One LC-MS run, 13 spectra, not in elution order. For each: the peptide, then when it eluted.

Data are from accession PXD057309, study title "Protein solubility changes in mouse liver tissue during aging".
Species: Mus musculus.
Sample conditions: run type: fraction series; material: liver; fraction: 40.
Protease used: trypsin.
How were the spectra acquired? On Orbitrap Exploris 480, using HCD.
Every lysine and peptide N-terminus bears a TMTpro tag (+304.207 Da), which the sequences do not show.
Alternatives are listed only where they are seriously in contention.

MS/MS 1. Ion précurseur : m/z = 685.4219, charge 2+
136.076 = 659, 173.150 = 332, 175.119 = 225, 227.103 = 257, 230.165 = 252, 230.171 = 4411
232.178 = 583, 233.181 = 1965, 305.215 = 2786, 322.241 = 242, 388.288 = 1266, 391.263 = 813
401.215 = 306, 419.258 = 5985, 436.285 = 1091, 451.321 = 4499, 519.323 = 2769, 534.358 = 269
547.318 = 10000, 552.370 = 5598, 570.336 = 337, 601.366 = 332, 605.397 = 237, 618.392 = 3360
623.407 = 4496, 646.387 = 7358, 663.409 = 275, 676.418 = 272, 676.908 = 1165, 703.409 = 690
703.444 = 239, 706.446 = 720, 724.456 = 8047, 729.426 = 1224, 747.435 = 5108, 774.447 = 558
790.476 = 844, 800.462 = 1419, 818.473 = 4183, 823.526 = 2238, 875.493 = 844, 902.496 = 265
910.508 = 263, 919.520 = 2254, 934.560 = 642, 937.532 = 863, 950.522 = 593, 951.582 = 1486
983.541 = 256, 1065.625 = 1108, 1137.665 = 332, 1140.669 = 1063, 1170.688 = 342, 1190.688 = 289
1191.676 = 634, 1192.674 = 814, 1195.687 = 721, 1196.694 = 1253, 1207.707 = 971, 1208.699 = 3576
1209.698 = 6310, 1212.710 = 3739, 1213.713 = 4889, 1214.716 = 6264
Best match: NQVTATK, very strong
Ion assignments: whole tag = 305.215, a1 = 391.263, b1 = 419.258, y1 = 451.321, a2 = 519.323, y2-H2O = 534.358, b2 = 547.318, y2 = 552.370, y3-H2O = 605.397, a3 = 618.392, y3 = 623.407, b3 = 646.387, precursor-H2O^2 = 676.418, precursor-NH3^2 = 676.908, y4-H2O = 706.446, y4 = 724.456, b4-H2O = 729.426, b4 = 747.435, a5 = 790.476, b5-H2O = 800.462, b5 = 818.473, y5 = 823.526, b6-NH3 = 902.496, b6 = 919.520, y6-NH3 = 934.560, y6 = 951.582
RT: 12.9 min

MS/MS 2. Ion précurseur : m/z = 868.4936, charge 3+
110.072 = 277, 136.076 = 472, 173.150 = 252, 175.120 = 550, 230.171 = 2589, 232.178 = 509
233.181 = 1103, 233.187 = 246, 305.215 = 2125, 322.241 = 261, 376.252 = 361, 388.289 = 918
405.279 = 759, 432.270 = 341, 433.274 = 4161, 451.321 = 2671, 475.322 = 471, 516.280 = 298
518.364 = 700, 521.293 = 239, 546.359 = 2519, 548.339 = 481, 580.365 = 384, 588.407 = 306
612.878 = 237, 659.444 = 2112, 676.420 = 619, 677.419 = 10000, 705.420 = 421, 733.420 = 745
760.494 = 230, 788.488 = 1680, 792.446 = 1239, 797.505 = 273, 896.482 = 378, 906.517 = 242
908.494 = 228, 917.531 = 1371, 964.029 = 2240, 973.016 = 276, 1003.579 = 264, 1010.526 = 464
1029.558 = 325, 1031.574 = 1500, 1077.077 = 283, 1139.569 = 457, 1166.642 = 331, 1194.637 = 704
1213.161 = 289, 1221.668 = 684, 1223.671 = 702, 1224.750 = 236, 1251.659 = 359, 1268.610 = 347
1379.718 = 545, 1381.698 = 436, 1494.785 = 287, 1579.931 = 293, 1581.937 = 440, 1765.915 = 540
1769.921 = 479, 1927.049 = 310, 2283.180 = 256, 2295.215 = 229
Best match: QILEENYGQKDPEK, very strong
Ion assignments: Imm-Y = 136.076, whole tag = 305.215, a1 = 405.279, b1 = 433.274, y1 = 451.321, a2 = 518.364, b2 = 546.359, int. KD = 548.339, y2 = 580.365, y5^2 = 612.878, b3 = 659.444, y3 = 677.419, y7^2 = 705.420, int. GQKD = 733.420, a4 = 760.494, b4 = 788.488, y4 = 792.446, b10^2 = 906.517, y10^2 = 908.494, b5 = 917.531, b11^2 = 964.029, y11^2 = 973.016, a6 = 1003.579, y12^2 = 1029.558, b6 = 1031.574, b13^2 = 1077.077, a7 = 1166.642, b7 = 1194.637, a8 = 1223.671, y5 = 1224.750, b8 = 1251.659, b9 = 1379.718, b11 = 1927.049
RT: 35.0 min

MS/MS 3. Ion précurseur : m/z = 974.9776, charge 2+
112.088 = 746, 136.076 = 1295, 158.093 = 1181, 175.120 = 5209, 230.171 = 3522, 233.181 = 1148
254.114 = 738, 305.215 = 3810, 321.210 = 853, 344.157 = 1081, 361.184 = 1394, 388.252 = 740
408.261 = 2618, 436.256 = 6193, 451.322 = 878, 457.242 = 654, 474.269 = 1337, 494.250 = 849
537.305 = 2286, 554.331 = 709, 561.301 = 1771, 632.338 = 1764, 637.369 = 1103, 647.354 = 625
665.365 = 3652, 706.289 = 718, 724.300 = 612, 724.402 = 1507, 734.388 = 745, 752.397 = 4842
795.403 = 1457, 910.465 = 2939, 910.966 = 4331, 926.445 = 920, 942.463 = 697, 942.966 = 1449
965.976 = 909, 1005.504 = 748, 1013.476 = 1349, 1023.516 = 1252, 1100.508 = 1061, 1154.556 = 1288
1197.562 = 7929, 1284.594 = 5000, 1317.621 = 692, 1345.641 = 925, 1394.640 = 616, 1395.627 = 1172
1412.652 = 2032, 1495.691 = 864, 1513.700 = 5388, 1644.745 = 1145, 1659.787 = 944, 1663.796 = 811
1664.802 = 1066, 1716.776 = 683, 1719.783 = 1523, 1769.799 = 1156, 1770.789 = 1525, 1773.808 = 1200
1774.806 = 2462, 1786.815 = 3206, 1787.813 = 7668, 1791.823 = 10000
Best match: MTQSPSSMYASLGER, very strong
Ion assignments: Imm-R-NH3 = 112.088, Imm-Y = 136.076, y1-NH3 = 158.093, y1 = 175.120, whole tag = 305.215, y3-NH3 = 344.157, y3 = 361.184, a1 = 408.261, b1 = 436.256, y4-NH3 = 457.242, y4 = 474.269, b2 = 537.305, y5 = 561.301, y6 = 632.338, a3 = 637.369, b3-H2O = 647.354, b3 = 665.365, a4 = 724.402, b4-H2O = 734.388, b4 = 752.397, y7 = 795.403, y8 = 926.445, precursor-H2O^2 = 965.976, b7-H2O = 1005.504, y9 = 1013.476, b7 = 1023.516, y10 = 1100.508, b8 = 1154.556, y11 = 1197.562, y12 = 1284.594, b9 = 1317.621, y13-H2O = 1394.640, y13-NH3 = 1395.627, y13 = 1412.652, y14-H2O = 1495.691, y14 = 1513.700
RT: 38.6 min

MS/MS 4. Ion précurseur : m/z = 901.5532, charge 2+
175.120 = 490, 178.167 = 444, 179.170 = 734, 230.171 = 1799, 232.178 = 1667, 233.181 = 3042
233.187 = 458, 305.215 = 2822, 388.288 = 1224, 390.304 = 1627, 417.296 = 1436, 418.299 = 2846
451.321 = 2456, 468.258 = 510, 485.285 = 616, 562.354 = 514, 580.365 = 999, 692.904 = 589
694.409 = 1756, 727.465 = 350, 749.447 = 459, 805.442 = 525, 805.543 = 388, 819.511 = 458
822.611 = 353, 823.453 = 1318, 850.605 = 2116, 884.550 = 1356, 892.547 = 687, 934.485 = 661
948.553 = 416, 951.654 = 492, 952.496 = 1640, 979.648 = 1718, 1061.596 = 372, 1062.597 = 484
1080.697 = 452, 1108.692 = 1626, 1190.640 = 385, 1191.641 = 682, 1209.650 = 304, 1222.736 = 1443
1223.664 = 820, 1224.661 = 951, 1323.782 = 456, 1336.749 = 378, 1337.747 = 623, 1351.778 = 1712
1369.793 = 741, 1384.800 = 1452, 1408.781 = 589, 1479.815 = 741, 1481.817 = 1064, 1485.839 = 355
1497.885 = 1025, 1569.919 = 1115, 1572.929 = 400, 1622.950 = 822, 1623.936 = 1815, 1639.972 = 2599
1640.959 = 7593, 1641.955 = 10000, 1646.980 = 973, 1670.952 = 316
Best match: LKEENEK, strong
Ion assignments: whole tag = 305.215, a1 = 390.304, b1 = 418.299, y1 = 451.321, y2-H2O = 562.354, y2 = 580.365, y6^2 = 692.904, y3 = 694.409, y4-H2O = 805.442, a2 = 822.611, y4 = 823.453, b2 = 850.605, precursor-H2O^2 = 892.547, y5-H2O = 934.485, a3 = 951.654, y5 = 952.496, b3 = 979.648, a4 = 1080.697, b4 = 1108.692, b5 = 1222.736, a6 = 1323.782, b6 = 1351.778, y6 = 1384.800
RT: 15.4 min

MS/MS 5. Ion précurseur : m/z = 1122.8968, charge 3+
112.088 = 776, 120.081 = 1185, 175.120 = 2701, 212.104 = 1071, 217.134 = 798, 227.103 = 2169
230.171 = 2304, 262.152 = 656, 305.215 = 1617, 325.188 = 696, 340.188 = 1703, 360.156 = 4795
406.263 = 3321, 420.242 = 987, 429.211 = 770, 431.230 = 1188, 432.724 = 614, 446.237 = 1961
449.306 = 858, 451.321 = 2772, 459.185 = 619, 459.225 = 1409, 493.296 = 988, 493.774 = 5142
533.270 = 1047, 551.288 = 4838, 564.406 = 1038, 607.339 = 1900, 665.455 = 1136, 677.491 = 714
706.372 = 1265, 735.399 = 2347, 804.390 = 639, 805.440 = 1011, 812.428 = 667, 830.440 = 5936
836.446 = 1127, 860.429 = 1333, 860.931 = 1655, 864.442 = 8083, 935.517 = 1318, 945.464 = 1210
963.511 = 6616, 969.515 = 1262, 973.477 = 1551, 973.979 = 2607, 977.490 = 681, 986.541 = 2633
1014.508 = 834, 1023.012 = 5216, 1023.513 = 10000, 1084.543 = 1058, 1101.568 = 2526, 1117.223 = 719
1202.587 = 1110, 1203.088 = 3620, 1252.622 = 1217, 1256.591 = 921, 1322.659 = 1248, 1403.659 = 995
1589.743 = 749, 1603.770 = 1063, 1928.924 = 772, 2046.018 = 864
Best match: TSNQEVPFDVPELWFGDDRPSLSPSSR, very strong
Ion assignments: Imm-R-NH3 = 112.088, Imm-F = 120.081, y1 = 175.120, int. PE = 227.103, y2 = 262.152, whole tag = 305.215, int. PEL = 340.188, int. PFD = 360.156, b1 = 406.263, y4-NH3 = 429.211, y4 = 446.237, int. SNQE = 459.185, int. VPFD = 459.225, b2 = 493.296, y9^2 = 493.774, y5 = 533.270, y10^2 = 551.288, b3 = 607.339, b4 = 735.399, y8-H2O = 812.428, y8 = 830.440, a5 = 836.446, y15^2 = 860.429, y15^2 13C = 860.931, b5 = 864.442, a6 = 935.517, b6 = 963.511, y9-NH3 = 969.515, y17^2 = 973.477, y17^2 13C = 973.979, y9 = 986.541, y18-NH3^2 = 1014.508, y18^2 = 1023.012, y18^2 13C = 1023.513, y10-NH3 = 1084.543, y10 = 1101.568, precursor-NH3^3 = 1117.223, y21^2 = 1202.587, y12-NH3 = 1256.591, b9 = 1322.659, y13-NH3 = 1403.659, y14-NH3 = 1589.743, y17-NH3 = 1928.924
RT: 84.8 min

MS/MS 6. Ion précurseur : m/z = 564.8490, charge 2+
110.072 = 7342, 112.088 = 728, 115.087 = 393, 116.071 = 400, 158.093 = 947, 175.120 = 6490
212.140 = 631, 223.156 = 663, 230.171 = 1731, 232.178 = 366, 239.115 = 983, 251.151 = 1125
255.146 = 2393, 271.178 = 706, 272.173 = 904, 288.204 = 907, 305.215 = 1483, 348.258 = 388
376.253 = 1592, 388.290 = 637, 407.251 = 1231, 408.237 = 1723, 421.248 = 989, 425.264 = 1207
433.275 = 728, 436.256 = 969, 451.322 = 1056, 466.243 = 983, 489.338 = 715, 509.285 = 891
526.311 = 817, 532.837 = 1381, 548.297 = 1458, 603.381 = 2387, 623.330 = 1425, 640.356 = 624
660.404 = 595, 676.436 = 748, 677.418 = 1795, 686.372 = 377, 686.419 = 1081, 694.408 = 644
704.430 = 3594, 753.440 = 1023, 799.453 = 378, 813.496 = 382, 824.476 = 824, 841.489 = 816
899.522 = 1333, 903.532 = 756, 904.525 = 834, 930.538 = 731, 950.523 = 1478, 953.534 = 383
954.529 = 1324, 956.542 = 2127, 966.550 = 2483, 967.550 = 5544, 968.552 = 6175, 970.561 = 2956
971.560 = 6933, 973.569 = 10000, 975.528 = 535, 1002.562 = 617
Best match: ALNTHLR, very strong
Ion assignments: Imm-H = 110.072, Imm-R-NH3 = 112.088, y1-NH3 = 158.093, y1 = 175.120, y4-NH3^2 = 255.146, y2-NH3 = 271.178, y2 = 288.204, whole tag = 305.215, a1 = 348.258, b1 = 376.253, y3-H2O = 407.251, y3-NH3 = 408.237, b5^2 = 421.248, y3 = 425.264, int. LNTH = 466.243, b2 = 489.338, y4-NH3 = 509.285, y4 = 526.311, b3 = 603.381, y5-NH3 = 623.330, y5 = 640.356, a4 = 676.436, b4-H2O = 686.419, b4 = 704.430, y6 = 753.440, a5 = 813.496, b5 = 841.489
RT: 13.2 min

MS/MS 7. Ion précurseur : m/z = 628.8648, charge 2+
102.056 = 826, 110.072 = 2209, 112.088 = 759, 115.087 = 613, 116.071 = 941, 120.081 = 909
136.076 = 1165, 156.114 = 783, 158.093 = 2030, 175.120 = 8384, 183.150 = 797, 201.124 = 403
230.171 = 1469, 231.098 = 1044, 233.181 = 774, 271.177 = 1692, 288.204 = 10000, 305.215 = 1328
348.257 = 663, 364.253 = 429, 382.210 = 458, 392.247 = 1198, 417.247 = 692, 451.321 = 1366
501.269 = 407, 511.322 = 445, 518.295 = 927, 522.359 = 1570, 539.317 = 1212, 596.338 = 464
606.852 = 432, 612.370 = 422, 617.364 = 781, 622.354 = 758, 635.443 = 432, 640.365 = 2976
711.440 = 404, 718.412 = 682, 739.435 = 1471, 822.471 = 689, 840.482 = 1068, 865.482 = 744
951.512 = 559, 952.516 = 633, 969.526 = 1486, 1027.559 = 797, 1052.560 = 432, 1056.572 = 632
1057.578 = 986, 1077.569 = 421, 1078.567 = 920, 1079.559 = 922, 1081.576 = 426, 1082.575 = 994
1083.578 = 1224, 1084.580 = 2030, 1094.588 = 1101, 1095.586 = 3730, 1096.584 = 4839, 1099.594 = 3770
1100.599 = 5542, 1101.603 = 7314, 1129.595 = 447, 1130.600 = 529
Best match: SFTVTELR, very strong
Ion assignments: Imm-E = 102.056, Imm-R-NH3 = 112.088, Imm-F = 120.081, y1-NH3 = 158.093, y1 = 175.120, int. TV = 201.124, int. TE = 231.098, y2-NH3 = 271.177, y2 = 288.204, whole tag = 305.215, a1 = 364.253, b1 = 392.247, y3 = 417.247, y4-NH3 = 501.269, a2 = 511.322, y4 = 518.295, b2 = 539.317, a3 = 612.370, y5 = 617.364, b3-H2O = 622.354, b3 = 640.365, a4 = 711.440, y6 = 718.412, b4 = 739.435, b5-H2O = 822.471, b5 = 840.482, y7 = 865.482, b6-H2O = 951.512, b6-H2O 13C = 952.516, b6 = 969.526
RT: 32.4 min

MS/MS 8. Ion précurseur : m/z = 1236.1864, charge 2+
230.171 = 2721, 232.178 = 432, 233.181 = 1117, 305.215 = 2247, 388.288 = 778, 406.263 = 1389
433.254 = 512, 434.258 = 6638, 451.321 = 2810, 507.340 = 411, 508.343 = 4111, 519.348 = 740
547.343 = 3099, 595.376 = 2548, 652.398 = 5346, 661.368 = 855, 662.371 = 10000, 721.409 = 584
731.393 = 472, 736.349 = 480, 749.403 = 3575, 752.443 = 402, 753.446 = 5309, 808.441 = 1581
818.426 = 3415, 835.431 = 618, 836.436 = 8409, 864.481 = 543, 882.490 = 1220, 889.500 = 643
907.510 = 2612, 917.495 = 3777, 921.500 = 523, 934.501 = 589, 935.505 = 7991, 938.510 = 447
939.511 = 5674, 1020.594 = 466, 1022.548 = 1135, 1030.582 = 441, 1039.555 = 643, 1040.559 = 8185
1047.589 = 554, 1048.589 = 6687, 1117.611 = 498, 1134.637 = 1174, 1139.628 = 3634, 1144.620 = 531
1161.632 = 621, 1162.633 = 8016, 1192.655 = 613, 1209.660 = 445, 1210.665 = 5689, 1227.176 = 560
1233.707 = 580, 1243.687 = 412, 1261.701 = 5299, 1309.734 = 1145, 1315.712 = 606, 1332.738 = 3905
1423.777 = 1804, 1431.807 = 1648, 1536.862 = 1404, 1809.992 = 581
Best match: EIDSSVLNVAVTGETGSGK, very strong
Ion assignments: whole tag = 305.215, a1 = 406.263, b1 = 434.258, y1 = 451.321, y2 = 508.343, a2 = 519.348, b2 = 547.343, y3 = 595.376, y4 = 652.398, b3 = 662.371, a4 = 721.409, b4-H2O = 731.393, b4 = 749.403, y5 = 753.446, a5 = 808.441, b5-H2O = 818.426, b5 = 836.436, y6-H2O = 864.481, y6 = 882.490, a6 = 907.510, b6-H2O = 917.495, y7-H2O = 921.500, b6 = 935.505, y7 = 939.511, a7 = 1020.594, y8-H2O = 1022.548, b7-H2O = 1030.582, y8 = 1040.559, b7 = 1048.589, a8 = 1134.637, y9 = 1139.628, b8-H2O = 1144.620, b8 = 1162.633, y10-H2O = 1192.655, y10 = 1210.665, precursor-H2O^2 = 1227.176, a9 = 1233.707, b9-H2O = 1243.687, b9 = 1261.701, y11 = 1309.734, b10-NH3 = 1315.712, b10 = 1332.738, y12 = 1423.777, b11 = 1431.807, y13 = 1536.862, y16 = 1809.992
RT: 60.8 min

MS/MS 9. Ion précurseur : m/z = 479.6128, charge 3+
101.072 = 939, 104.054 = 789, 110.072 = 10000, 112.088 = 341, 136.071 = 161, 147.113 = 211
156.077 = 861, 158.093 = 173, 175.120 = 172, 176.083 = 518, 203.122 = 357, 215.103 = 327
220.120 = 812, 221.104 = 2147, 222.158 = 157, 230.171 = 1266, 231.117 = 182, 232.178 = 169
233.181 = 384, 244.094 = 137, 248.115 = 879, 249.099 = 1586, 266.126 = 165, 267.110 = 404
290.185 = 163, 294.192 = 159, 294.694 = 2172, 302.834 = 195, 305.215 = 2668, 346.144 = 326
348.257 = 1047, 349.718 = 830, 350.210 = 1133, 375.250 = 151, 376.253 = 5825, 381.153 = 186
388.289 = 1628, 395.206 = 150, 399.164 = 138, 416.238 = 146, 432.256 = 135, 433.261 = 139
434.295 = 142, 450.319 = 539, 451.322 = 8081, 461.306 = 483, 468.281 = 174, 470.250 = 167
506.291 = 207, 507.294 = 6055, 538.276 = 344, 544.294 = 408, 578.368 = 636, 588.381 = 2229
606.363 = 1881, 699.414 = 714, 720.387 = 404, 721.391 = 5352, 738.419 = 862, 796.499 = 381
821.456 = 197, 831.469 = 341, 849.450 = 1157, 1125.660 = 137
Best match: AMVDQHK, very strong
Ion assignments: Imm-Q = 101.072, Imm-M = 104.054, Imm-H = 110.072, int. MV-CO = 203.122, int. VD = 215.103, int. MV = 231.117, int. DQ = 244.094, int. QH = 266.126, y2^2 = 294.694, whole tag = 305.215, int. MVD = 346.144, a1 = 348.257, y3-NH3^2 = 350.210, b1 = 376.253, int. DQH = 381.153, y4^2 = 416.238, y1-NH3 = 434.295, y1 = 451.322, b2 = 507.294, a3 = 578.368, y2 = 588.381, b3 = 606.363, y3-NH3 = 699.414, b4 = 721.391, a5 = 821.456, y4 = 831.469, b5 = 849.450
RT: 11.5 min

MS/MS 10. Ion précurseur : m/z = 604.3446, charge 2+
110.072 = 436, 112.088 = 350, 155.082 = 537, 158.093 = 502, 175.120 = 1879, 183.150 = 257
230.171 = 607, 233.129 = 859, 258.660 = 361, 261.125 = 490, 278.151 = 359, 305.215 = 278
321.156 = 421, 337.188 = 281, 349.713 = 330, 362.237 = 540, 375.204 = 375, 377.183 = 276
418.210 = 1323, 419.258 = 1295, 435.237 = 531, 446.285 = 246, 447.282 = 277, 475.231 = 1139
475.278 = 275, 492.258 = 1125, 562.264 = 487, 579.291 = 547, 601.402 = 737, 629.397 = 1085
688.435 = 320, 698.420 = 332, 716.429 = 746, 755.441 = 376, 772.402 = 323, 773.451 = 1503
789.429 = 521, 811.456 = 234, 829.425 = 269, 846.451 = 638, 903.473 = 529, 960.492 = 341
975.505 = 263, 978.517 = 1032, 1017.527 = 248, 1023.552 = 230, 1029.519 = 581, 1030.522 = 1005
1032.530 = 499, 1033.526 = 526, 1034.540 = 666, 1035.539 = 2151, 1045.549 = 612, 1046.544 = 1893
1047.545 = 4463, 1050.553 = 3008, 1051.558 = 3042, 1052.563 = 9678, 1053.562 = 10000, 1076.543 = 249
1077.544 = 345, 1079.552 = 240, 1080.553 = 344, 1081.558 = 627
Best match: GGPLSGPYR, very strong
Ion assignments: Imm-R-NH3 = 112.088, y1-NH3 = 158.093, y1 = 175.120, whole tag = 305.215, y2-NH3 = 321.156, b1 = 362.237, y3-NH3 = 418.210, b2 = 419.258, y3 = 435.237, y4-NH3 = 475.231, y4 = 492.258, y5-NH3 = 562.264, y5 = 579.291, a4 = 601.402, b4 = 629.397, a5 = 688.435, b5-H2O = 698.420, b5 = 716.429, b6-H2O = 755.441, y7-NH3 = 772.402, b6 = 773.451, y7 = 789.429, y8-NH3 = 829.425, y8 = 846.451
RT: 17.2 min

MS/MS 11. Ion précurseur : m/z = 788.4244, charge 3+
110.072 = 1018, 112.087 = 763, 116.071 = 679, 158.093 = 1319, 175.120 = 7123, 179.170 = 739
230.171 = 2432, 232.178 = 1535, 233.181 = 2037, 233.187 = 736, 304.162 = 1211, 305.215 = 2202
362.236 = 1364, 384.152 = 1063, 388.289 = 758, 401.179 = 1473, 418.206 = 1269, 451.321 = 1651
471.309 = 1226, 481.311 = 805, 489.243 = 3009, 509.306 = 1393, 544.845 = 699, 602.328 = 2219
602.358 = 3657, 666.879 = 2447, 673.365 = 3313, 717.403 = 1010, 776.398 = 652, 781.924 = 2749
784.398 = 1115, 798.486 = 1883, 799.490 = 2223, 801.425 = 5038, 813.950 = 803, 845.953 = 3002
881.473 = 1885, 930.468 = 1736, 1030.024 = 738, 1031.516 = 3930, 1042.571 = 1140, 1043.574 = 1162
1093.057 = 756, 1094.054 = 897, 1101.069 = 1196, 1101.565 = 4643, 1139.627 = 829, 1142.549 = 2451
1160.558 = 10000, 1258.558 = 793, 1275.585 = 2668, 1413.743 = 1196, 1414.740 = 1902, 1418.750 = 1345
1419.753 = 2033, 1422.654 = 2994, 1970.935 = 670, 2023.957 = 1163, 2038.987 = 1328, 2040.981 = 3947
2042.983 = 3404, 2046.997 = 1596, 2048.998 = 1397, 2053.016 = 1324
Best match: GFKFDETEQALANER, very strong
Ion assignments: Imm-R-NH3 = 112.087, y1-NH3 = 158.093, y1 = 175.120, y2 = 304.162, whole tag = 305.215, b1 = 362.236, y3-NH3 = 401.179, y3 = 418.206, b3^2 = 471.309, a2 = 481.311, y4 = 489.243, b2 = 509.306, b4^2 = 544.845, y5 = 602.328, b5^2 = 602.358, b6^2 = 666.879, y6 = 673.365, b7^2 = 717.403, b8^2 = 781.924, y7-NH3 = 784.398, y7 = 801.425, b9^2 = 845.953, b10^2 = 881.473, y8 = 930.468, y9 = 1031.516, y10-H2O = 1142.549, y10 = 1160.558, y11-NH3 = 1258.558, y11 = 1275.585, y12 = 1422.654
RT: 44.2 min

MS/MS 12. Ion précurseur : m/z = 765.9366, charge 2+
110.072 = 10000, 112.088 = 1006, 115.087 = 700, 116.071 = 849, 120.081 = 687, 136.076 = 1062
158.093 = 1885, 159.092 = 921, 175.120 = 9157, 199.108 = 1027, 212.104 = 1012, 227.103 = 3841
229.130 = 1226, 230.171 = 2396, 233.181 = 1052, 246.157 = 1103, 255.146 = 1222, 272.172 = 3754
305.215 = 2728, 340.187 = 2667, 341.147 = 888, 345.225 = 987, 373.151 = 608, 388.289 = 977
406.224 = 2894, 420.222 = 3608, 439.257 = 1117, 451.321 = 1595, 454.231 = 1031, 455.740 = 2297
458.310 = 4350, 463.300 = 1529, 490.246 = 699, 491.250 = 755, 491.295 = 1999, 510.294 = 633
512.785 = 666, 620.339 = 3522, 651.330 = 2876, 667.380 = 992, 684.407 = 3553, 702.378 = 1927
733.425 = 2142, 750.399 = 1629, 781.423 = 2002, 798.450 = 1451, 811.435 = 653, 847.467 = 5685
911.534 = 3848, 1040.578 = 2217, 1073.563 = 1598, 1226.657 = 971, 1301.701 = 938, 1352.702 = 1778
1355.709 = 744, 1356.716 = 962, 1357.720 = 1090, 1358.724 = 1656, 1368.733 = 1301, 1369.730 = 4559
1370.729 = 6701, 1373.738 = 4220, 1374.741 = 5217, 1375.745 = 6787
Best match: WELNPEIVAR, very strong
Ion assignments: Imm-R-NH3 = 112.088, y1-NH3 = 158.093, Imm-W = 159.092, y1 = 175.120, y2-NH3 = 229.130, y2 = 246.157, whole tag = 305.215, int. PEI = 340.187, int. NPE = 341.147, y3 = 345.225, int. PEIV = 439.257, int. ELNP = 454.231, y4 = 458.310, a1 = 463.300, b1 = 491.295, int. PEIVA = 510.294, b2 = 620.339, y6-NH3 = 667.380, y6 = 684.407, b3 = 733.425, y7-NH3 = 781.423, y7 = 798.450, b4 = 847.467, y8 = 911.534, y9 = 1040.578, b6 = 1073.563
RT: 55.3 min

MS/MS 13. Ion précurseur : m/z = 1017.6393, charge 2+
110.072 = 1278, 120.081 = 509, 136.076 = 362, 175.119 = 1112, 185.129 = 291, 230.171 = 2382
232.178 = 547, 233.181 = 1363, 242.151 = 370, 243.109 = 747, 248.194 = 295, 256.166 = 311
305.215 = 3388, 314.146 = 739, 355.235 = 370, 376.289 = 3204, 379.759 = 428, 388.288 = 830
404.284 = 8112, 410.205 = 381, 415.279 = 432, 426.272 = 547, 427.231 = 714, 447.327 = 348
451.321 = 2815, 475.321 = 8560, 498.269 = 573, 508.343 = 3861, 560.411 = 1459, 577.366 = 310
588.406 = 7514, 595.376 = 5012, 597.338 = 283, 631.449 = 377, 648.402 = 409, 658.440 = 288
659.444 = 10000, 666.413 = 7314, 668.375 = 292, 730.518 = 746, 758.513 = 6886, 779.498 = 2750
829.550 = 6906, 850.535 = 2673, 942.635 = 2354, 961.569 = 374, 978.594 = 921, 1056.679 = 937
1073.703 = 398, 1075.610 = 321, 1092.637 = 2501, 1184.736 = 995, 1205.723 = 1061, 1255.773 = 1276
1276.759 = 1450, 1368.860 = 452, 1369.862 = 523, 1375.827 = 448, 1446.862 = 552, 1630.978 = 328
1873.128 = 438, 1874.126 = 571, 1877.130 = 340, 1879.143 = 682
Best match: VAIAVAINQAIASGK, very strong
Ion assignments: int. AI = 185.129, int. AVA = 242.151, int. NQ = 243.109, int. AIA = 256.166, whole tag = 305.215, int. NQA = 314.146, int. AIAV = 355.235, a1 = 376.289, b1 = 404.284, int. AINQ = 427.231, a2 = 447.327, y1 = 451.321, b2 = 475.321, y2 = 508.343, a3 = 560.411, y3-H2O = 577.366, b3 = 588.406, y3 = 595.376, a4 = 631.449, y4-H2O = 648.402, b4 = 659.444, y4 = 666.413, a5 = 730.518, b5 = 758.513, y5 = 779.498, b6 = 829.550, y6 = 850.535, b7 = 942.635, y7-NH3 = 961.569, y7 = 978.594, b8 = 1056.679, y8-NH3 = 1075.610, y8 = 1092.637, b9 = 1184.736, y9 = 1205.723, b10 = 1255.773, y10 = 1276.759, b11 = 1368.860, b11 13C = 1369.862, y11 = 1375.827, y12 = 1446.862, y14 = 1630.978
RT: 88.3 min